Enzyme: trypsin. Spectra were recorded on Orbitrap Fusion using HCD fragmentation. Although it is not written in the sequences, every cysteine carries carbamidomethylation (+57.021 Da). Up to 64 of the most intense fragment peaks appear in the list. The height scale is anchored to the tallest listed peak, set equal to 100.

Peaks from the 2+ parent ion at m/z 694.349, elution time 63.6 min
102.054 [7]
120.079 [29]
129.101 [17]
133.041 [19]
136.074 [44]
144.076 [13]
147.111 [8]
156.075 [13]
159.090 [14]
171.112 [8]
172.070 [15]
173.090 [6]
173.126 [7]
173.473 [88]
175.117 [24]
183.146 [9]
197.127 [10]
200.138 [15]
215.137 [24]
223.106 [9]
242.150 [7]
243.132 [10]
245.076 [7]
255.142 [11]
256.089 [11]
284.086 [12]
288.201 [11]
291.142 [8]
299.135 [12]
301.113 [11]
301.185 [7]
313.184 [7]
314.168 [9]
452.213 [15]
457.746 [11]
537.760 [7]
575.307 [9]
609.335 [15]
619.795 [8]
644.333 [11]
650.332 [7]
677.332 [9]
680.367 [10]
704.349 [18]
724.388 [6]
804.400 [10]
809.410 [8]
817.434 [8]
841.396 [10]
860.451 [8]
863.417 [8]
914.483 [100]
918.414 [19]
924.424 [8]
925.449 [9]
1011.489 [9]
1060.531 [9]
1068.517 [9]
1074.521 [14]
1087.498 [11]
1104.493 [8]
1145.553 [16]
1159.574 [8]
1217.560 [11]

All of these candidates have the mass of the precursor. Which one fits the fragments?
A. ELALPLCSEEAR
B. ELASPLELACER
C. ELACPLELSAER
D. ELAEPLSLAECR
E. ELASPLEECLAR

C, i.e. ELACPLELSAER. Looking at matched b and y ions, we get 6 for A, 6 for B, 11 for C, 6 for D and 6 for E.

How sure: very strong, 99%
Peaks accounted for: 175.117 -> y1, 575.307 -> y5, 704.349 -> y6, 817.434 -> y7, 914.483 -> y8, 457.746 -> y8++, 1074.521 -> y9, 537.760 -> y9++, 1145.553 -> y10, 243.132 -> b2, 314.168 -> b3, 102.054 -> a1, 215.137 -> a2, 133.041 -> immonium C(cam)